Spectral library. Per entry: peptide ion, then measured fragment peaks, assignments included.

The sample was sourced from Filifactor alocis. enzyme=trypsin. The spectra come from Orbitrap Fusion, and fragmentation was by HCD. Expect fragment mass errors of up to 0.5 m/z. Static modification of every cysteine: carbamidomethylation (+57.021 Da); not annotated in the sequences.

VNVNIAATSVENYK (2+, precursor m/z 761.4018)
180.01 ... 690
197.06 ... 131 "b2-NH3"
214.06 ... 647 "b2"
228.11 ... 156
261.13 ... 177
291.28 ... 166
313.15 ... 124 "b3"
328.19 ... 114
427.17 ... 206 "b4"
440.94 ... 248
459.45 ... 334
477.27 ... 242
495.30 ... 197
514.79 ... 134
523.14 ... 124 "b5-NH3"
540.31 ... 187 "b5"
546.96 ... 386
553.18 ... 124 "y4"
590.24 ... 138
646.74 ... 181
647.73 ... 795
648.35 ... 355
680.91 ... 150
696.35 ... 128
707.95 ... 113
729.52 ... 205
739.29 ... 119 "y6"
753.00 ... 254
840.30 ... 223 "y7"
911.36 ... 465 "y8"
916.53 ... 170
982.39 ... 999 "y9"
983.42 ... 440 "y9 isotope"
1045.36 ... 273
1095.44 ... 205 "y10"
1209.52 ... 231 "y11"
1210.44 ... 136 "y11 isotope"
1261.44 ... 382
1262.47 ... 309
1308.46 ... 147 "y12"
Certainty: very strong

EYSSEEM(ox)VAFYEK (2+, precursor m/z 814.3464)
147.14 ... 183 "y1"
246.99 ... 227
249.04 ... 806
250.08 ... 90
258.17 ... 96 "y2-H2O"
265.06 ... 605 "a2"
266.06 ... 109
275.04 ... 176 "b2-H2O"
276.09 ... 243 "y2"
277.12 ... 607
278.19 ... 91
293.04 ... 135 "b2"
355.02 ... 265
362.00 ... 124 "b3-H2O"
408.40 ... 144
431.05 ... 97
439.26 ... 311 "y3"
440.18 ... 97 "y3 isotope"
586.28 ... 341 "y4"
587.42 ... 103 "y4 isotope"
657.18 ... 305 "y5"
658.13 ... 156 "y5 isotope"
756.31 ... 214 "y6"
757.28 ... 116 "y6 isotope"
839.36 ... 85
854.20 ... 86 "b7-H2O"
903.34 ... 201 "y7"
904.29 ... 111 "y7 isotope"
968.43 ... 118
1032.39 ... 146 "y8"
1033.38 ... 150
1162.35 ... 107
1220.54 ... 905
1221.50 ... 999
1222.47 ... 149
1248.34 ... 117 "y10"
1271.40 ... 178
1272.46 ... 111
1335.43 ... 240 "y11"
1336.40 ... 182 "y11 isotope"
Certainty: very strong